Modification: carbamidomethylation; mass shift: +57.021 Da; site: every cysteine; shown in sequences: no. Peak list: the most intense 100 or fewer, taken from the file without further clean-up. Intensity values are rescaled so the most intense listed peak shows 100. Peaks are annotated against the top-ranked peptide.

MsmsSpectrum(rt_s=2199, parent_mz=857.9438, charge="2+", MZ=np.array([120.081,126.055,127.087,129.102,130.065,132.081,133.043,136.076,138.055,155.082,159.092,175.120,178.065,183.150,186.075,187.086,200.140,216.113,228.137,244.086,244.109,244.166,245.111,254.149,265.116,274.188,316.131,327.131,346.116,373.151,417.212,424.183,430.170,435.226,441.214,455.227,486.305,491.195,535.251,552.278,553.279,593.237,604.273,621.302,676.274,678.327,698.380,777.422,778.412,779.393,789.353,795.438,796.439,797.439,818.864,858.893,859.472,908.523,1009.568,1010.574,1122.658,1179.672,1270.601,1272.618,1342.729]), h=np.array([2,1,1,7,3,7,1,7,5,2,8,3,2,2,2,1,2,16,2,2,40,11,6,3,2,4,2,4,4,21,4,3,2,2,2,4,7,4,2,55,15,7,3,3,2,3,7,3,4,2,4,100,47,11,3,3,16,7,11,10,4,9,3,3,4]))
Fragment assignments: y7 (795.438); PPDNK internal (552.278); y7 isotope (796.439); b2 (244.109); b3 (373.151); a2 (216.113); PPDNK internal isotope (553.279); y7 2nd isotope (797.439); y2 (244.166); y9 (1009.568); y9 isotope (1010.574); y11 (1179.672); Imm-W (159.092); y4 (486.305); y1-H2O (129.102); y8 (908.523); b5 (593.237); Imm-Y (136.076); y6 (698.380); b2 isotope (245.111); y7-NH3 (778.412); b7-H2O (789.353); PDN internal (327.131); y10 (1122.658); y12 (1342.729); PDNK internal (455.227); y7-H2O (777.422); PPDN internal (424.183); YGIT internal (435.226); WE internal (316.131)
Candidate sequences:
* GWEYGITIPPDNKPK, probability 99%
Formula: C80H119N19O23 | Calculated mass: 1713.8726 Da | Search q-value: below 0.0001 | Measured neutral mass: 1713.873 Da | Residues whose order the peaks leave open: G1-W2, P10-D11, N12-K13, P14-K15

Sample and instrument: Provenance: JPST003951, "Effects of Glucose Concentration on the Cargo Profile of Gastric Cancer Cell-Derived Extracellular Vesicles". This one is from Mus musculus. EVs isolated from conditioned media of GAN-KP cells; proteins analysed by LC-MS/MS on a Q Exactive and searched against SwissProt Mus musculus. Conditions of this sample: strain: GAN-KP gastric cancer cells; material: extracellular vesicles from conditioned medium. Protein digestion was performed with trypsin. The data come from Q Exactive.